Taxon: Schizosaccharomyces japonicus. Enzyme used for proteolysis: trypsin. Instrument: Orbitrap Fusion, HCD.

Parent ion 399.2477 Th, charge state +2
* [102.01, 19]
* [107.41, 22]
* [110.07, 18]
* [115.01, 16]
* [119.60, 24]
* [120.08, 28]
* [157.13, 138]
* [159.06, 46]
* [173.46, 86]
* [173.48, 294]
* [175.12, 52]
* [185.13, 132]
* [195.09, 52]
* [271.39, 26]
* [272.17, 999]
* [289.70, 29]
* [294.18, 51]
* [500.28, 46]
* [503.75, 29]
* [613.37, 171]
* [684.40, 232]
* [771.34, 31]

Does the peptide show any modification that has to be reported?
Negative.

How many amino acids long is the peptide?
Peptide length = 7 residues.

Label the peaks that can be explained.
a_2	157.13
y_1	175.12
b_2	185.13
y_2	272.17
y_4	500.28
y_5	613.37
y_6	684.40

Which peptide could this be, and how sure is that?
IALLDPR [0.98]

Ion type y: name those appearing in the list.
y1, y2, y4, y5 and y6.

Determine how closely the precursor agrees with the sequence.
The error is +0.2 ppm, given a calculated m/z of 399.2476.